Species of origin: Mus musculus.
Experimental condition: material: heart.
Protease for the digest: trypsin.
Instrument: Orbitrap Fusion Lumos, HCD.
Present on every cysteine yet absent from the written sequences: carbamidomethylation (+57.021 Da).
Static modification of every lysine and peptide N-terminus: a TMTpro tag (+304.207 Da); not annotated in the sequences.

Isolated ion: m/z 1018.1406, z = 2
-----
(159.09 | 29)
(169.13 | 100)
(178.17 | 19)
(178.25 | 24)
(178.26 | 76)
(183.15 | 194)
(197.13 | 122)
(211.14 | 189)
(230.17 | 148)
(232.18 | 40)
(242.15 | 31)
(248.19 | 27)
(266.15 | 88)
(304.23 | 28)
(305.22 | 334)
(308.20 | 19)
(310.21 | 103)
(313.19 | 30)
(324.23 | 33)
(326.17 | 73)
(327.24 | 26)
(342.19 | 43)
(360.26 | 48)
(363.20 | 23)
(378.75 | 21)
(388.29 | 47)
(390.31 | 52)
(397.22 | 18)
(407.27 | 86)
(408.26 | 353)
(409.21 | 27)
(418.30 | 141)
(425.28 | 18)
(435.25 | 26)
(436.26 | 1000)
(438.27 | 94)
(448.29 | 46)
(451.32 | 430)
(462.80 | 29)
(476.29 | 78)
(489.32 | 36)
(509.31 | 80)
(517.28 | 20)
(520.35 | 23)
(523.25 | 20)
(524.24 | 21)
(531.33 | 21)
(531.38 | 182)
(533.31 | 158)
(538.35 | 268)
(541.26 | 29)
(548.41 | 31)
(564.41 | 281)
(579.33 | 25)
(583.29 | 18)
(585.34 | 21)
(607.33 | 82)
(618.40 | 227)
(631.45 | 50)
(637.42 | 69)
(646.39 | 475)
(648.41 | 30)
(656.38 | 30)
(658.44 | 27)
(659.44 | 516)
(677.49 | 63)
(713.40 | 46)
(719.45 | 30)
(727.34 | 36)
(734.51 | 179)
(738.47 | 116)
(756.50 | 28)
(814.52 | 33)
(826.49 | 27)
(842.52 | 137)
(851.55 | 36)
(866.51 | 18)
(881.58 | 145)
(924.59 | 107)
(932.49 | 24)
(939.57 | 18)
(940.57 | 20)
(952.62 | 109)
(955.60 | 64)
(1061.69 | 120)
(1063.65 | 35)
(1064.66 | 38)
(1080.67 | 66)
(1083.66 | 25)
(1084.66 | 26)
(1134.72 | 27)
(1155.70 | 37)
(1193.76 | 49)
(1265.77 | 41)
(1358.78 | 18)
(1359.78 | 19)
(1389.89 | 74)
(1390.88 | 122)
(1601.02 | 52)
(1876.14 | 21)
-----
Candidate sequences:
1. MPIPVIQAFGILK, very high, 99%
PTMs: only the fixed ones
Chemical formula: C85[13C]14H165N17[15N]4O21S
Precursor mass error: +5.2 ppm
Matched intensity: 62%
Bond coverage: 11 of 12
Measured neutral mass: 2034.267 Da
Order not shown by the fragments: P4-V5
Labelled peaks: 169.13 (int(PV-CO)), 183.15 (int(PI-CO)), 197.13 (int(PV)), 211.14 (int(PI)), 242.15 (int(IQ)), 305.22 (cleaved tag), 308.20 (int(PIP)), 310.21 (int(IPV)), 313.19 (int(IQA)), 407.27 (int(PIPV)), 408.26 (a1), 436.26 (b1), 438.27 (int(PVIQ)), 451.32 (y1), 509.31 (int(PVIQA)), 520.35 (int(PIPVI)), 533.31 (b2), 564.41 (y2), 618.40 (a3), 646.39 (b3), 648.41 (int(PIPVIQ)), 656.38 (int(PVIQAF)), 677.49 (y3), 734.51 (y4), 814.52 (a5), 842.52 (b5), 881.58 (y5), 952.62 (y6), 955.60 (b6), 1063.65 (y7-NH3), 1064.66 (y7-NH3 M+1), 1080.67 (y7), 1083.66 (b7), 1084.66 (b7 M+1), 1193.76 (y8), 1358.78 (b10), 1359.78 (b10 M+1), 1389.89 (y10), 1390.88 (y10 M+1)